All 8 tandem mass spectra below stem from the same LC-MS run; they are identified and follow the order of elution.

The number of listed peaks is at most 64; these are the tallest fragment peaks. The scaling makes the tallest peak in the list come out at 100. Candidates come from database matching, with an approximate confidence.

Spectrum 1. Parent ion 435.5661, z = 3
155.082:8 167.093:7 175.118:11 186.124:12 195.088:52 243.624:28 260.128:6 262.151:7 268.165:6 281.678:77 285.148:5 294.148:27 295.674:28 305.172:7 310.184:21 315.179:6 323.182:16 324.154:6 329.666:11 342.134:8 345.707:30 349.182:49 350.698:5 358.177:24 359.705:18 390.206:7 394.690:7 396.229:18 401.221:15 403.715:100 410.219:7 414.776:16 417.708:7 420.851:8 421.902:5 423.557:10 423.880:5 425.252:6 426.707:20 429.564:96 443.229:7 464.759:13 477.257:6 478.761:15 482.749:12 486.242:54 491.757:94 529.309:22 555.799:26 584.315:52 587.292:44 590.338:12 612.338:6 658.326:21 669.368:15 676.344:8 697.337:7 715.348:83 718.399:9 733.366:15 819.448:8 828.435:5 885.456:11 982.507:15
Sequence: HGKPGIGATHSSR, probability 0.99
Error: +1.5 ppm
Explained intensity: 67%
Protein: Ribosomal protein RPS15 (TGRH88_024580, A0A7J6K8A0)
Organism: Toxoplasma gondii
Ion assignments: 155.08 (internal-PG), 167.09 (a2), 175.12 (y1), 186.12 (internal-GK), 195.09 (b2), 243.62 (y4++), 262.15 (y2), 268.17 (internal-PGI), 294.15 (y5++), 295.67 (b6++), 305.17 (b3-H2O), 315.18 (b7-H2O++), 323.18 (b3), 329.67 (y6++), 349.18 (y3), 350.70 (b8-H2O++), 358.18 (y7++), 359.71 (b8++), 401.22 (b9-H2O++), 429.56 (p-H2O+++), 443.23 (y9++), 477.26 (b5), 478.76 (b10++), 482.75 (y10-H2O++), 486.24 (y4), 491.76 (y10++), 555.80 (y11++), 584.32 (y12++), 587.29 (y5), 590.34 (b6), 658.33 (y6), 697.34 (y7-H2O), 715.35 (y7), 718.40 (b8), 819.45 (b9), 828.44 (y8), 885.46 (y9), 982.51 (y10)

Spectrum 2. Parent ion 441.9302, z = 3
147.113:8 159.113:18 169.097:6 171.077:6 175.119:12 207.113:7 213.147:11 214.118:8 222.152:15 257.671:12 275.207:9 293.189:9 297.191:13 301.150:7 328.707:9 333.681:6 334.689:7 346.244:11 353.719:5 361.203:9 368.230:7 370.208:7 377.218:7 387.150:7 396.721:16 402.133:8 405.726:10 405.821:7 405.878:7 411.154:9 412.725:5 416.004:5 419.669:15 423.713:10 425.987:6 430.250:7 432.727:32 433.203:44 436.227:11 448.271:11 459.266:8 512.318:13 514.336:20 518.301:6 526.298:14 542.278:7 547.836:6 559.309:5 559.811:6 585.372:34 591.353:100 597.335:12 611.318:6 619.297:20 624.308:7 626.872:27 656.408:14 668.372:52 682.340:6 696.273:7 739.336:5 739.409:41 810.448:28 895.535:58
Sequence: AASAKPAAAAAPAKK, probability 0.99
Error: +1.3 ppm
Explained intensity: 68%
Protein: Histone H1 (TGME49_315570, A0A125YI75)
Organism: Toxoplasma gondii
Ion assignments: 147.11 (y1), 169.10 (internal-PA), 214.12 (internal-AAA), 222.15 (y4++), 257.67 (y5++), 275.21 (y2), 293.19 (y6++), 297.19 (internal-AKP), 301.15 (b4), 328.71 (y7++), 334.69 (b8++), 346.24 (y3), 361.20 (b9-H2O++), 368.23 (internal-AKPA), 370.21 (b9++), 396.72 (b10-H2O++), 405.73 (b10++), 432.73 (b11-NH3++), 448.27 (y10++), 512.32 (y11++), 514.34 (y5), 526.30 (b6), 547.84 (y12++), 585.37 (y6), 591.35 (y13++), 597.34 (b7), 626.87 (y14++), 656.41 (y7), 668.37 (b8), 739.41 (b9), 810.45 (b10), 895.54 (y10)

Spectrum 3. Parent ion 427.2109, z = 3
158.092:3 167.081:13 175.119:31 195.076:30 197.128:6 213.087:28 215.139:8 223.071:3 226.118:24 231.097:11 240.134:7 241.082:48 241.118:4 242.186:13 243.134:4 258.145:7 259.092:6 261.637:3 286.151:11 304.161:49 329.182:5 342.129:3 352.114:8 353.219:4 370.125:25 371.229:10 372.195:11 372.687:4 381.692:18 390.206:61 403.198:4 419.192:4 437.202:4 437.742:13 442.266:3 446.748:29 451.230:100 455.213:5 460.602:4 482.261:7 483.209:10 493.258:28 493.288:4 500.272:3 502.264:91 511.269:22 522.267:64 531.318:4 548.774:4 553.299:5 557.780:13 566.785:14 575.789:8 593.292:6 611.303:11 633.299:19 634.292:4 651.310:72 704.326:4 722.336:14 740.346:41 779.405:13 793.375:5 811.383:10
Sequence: EEELKEAFER, probability 0.99
Error: +1.3 ppm
Explained intensity: 79%
Protein: pyruvate carboxylase (TGME49_284190, S8F846)
Organism: Toxoplasma gondii
Ion assignments: 158.09 (y1-NH3), 175.12 (y1), 215.14 (internal-EL-CO), 226.12 (y3++), 231.10 (a2), 240.13 (internal-KE-H2O), 241.08 (b2-H2O), 242.19 (internal-LK), 243.13 (internal-EL), 258.15 (internal-KE), 259.09 (b2), 261.64 (y4++), 286.15 (y2-H2O), 304.16 (y2), 329.18 (internal-KEA), 353.22 (internal-ELK-H2O), 370.13 (b3-H2O), 371.23 (internal-ELK), 381.69 (y6-NH3++), 390.21 (y6++), 437.74 (y7-H2O++), 442.27 (internal-LKEA), 446.75 (y7++), 451.23 (y3), 483.21 (b4-H2O), 500.27 (internal-EELK), 502.26 (y8-H2O++), 511.27 (y8++), 522.27 (y4), 566.79 (y9-H2O++), 575.79 (y9++), 611.30 (b5-H2O), 633.30 (y5-H2O), 651.31 (y5), 740.35 (b6-H2O), 779.41 (y6), 811.38 (b7-H2O)

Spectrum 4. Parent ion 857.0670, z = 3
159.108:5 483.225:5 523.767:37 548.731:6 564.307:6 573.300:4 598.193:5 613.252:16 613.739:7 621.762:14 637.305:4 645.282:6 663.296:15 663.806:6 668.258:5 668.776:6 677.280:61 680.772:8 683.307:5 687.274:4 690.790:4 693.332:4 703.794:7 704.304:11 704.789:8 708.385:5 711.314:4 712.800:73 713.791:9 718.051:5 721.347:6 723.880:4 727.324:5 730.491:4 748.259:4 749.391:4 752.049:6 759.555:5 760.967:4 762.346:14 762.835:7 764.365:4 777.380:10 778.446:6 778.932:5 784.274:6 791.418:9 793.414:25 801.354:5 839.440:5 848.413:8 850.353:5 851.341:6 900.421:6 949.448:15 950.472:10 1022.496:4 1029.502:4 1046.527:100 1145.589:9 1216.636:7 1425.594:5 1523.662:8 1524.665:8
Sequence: SVEMHHEVM(ox)EQAVPGDNVGFNVK, probability 0.85
Error: +2.1 ppm
Explained intensity: 52%
Protein: Elongation factor 1-alpha (TGME49_286420, A0A125YKL3)
Organism: Toxoplasma gondii
Ion assignments: 523.77 (y10++), 548.73 (b9++), 564.31 (y5), 573.30 (y11++), 613.25 (b10++), 668.78 (b11-NH3++), 677.28 (b11++), 703.79 (b12-H2O++), 712.80 (b12++), 850.35 (b7), 1029.50 (y10-NH3), 1046.53 (y10), 1145.59 (y11), 1216.64 (y12), 1523.66 (b13), 1524.67 (b13 isotope)

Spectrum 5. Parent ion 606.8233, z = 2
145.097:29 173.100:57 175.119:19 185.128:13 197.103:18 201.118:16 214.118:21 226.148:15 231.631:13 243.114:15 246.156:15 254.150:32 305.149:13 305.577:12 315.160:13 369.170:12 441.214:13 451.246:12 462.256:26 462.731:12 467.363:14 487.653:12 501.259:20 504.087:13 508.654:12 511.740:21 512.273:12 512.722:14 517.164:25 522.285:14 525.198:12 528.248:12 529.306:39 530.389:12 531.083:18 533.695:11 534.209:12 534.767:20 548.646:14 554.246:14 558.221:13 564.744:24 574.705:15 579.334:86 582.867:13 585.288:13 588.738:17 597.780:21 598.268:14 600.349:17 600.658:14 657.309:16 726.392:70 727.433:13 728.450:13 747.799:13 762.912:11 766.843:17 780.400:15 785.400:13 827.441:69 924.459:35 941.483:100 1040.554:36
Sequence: ATVNTFGYIAR, probability 0.99
Error: +1.8 ppm
Explained intensity: 31%
Protein: U2 small nuclear ribonucleoprotein family protein, putative (TGME49_205010, S8F8W2)
Organism: Toxoplasma gondii
Ion assignments: 145.10 (a2), 175.12 (y1), 246.16 (y2), 254.15 (b3-H2O), 462.73 (y8-NH3++), 726.39 (y6), 827.44 (y7), 924.46 (y8-NH3), 941.48 (y8), 1040.55 (y9)

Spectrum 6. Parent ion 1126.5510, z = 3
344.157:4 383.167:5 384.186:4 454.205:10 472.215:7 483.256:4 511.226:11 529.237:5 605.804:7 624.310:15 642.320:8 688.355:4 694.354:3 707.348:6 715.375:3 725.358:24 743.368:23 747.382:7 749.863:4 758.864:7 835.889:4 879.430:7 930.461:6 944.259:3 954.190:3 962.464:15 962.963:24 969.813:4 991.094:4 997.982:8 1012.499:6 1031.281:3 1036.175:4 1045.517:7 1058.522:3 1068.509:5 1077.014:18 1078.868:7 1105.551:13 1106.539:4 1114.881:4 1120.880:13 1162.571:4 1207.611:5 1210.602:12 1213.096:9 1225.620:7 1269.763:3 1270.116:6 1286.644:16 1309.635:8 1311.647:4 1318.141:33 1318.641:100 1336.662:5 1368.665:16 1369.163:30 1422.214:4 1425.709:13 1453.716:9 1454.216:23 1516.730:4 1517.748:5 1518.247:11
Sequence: SGAGAGAGLTPNTAVGTAPGVC(cam)AGATPHASAPGM(ox)LASR, probability 0.90
Error: +1.8 ppm
Explained intensity: 76%
Protein: AP2 domain transcription factor AP2X-7 (AP2X7, S8GDK2)
Organism: Toxoplasma gondii
Ion assignments: 344.16 (b5), 383.17 (b6-H2O), 384.19 (internal-PNTA), 454.21 (b7-H2O), 472.22 (b7), 483.26 (internal-PNTAV), 511.23 (b8-H2O), 529.24 (b8), 605.80 (y12++), 624.31 (b9-H2O), 642.32 (b9), 715.38 (a10), 725.36 (b10-H2O), 743.37 (b10), 747.38 (y7), 835.89 (y17++), 930.46 (y20-CH4SO++), 962.46 (y20++), 962.96 (y20++ isotope), 997.98 (y21++), 1068.51 (y23-NH3++), 1077.01 (y23++), 1120.88 (p-NH3+++), 1207.61 (b15-H2O), 1210.60 (y12), 1225.62 (b15), 1309.64 (y28-NH3++), 1311.65 (y13), 1318.14 (y28++), 1318.64 (y28++ isotope), 1336.66 (y29-CH4SO++), 1368.67 (y29++), 1369.16 (y29++ isotope), 1453.72 (y31++), 1454.22 (y31++ isotope), 1517.75 (y33++), 1518.25 (y33++ isotope)

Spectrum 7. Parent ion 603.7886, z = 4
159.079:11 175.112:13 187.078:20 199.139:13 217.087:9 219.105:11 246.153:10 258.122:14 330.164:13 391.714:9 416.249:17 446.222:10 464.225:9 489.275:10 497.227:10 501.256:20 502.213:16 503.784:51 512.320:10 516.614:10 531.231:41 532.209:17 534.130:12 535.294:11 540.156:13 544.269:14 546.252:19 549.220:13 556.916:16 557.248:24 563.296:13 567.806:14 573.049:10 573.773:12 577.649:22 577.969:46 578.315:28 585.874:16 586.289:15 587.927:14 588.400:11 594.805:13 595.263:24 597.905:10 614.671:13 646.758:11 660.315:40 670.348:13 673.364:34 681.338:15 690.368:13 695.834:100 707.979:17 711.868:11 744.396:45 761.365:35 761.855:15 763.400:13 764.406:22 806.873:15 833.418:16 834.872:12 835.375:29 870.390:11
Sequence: VKADRDESSPYAAMM(ox)AAADVAAR, probability 0.85
Error: +1.8 ppm
Explained intensity: 28%
Protein: Ribosomal protein RPS14 (RPS14, A0A125YXW1)
Organism: Toxoplasma gondii
Ion assignments: 246.15 (y2), 330.16 (b9+++), 446.22 (y9++), 464.23 (b13+++), 556.92 (b15+++), 557.25 (b15+++ isotope), 573.77 (y12-H2O++), 660.32 (b12++), 673.36 (y7), 695.83 (b13++), 744.40 (y8), 834.87 (b15++), 870.39 (b16++)

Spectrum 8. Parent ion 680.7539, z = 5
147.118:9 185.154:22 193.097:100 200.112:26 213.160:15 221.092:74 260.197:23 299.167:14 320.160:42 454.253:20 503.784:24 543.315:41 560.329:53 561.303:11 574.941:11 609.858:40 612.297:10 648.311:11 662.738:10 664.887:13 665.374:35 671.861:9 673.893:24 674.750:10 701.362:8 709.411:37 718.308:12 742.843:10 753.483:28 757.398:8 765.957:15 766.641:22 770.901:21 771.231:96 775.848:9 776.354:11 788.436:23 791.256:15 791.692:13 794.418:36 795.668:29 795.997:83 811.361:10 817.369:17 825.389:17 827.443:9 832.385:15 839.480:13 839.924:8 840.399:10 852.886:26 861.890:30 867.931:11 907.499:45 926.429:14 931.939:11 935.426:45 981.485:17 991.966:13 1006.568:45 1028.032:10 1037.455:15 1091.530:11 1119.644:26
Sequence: GYVASDSKNDPAKGC(cam)ATFLAQVIVLNHPGEIK, probability 0.99
Error: +1.1 ppm
Explained intensity: 60%
Protein: Elongation factor 1-alpha (TGME49_286420, A0A125YKL3)
Organism: Toxoplasma gondii
Ion assignments: 193.10 (a2), 213.16 (internal-VI), 221.09 (b2), 260.20 (y2), 320.16 (b3), 454.25 (y8++), 503.78 (y9++), 543.32 (y5), 560.33 (y10++), 609.86 (y11++), 664.89 (y12-H2O++), 665.37 (y12-NH3++), 673.89 (y12++), 709.41 (y13++), 765.96 (y14++), 775.85 (b15++), 776.35 (b15++ isotope), 788.44 (y22+++), 794.42 (y7), 811.36 (b16++), 839.48 (y15++), 852.89 (b17-H2O++), 861.89 (b17++), 907.50 (y8), 926.43 (b18-H2O++), 935.43 (b18++), 991.97 (b19++), 1006.57 (y9), 1037.46 (b10), 1119.64 (y10)

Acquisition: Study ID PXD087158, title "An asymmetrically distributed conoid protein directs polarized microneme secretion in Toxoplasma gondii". The sample was sourced from Toxoplasma gondii ME49. Proximity-labelling proteomics in Toxoplasma gondii to map protein neighbourhoods of the inner conoid. CF5-TurboID samples were compared with cytosolic TurboID controls, and N- and C-terminal ICAT TurboID fusions were compared with matching controls, with two to three biological replicates each. Biotinylated proteins enriched on streptavidin magnetic beads, separated by SDS-PAGE, in-gel reduced, alkylated and trypsin-digested; peptides analysed by LC-MS/MS on Orbitrap Astral and Orbitrap Eclipse. Sample conditions: extract: streptavidin enrichment of biotinylated proteins, in-gel tryptic digest. The peptides result from digestion with trypsin.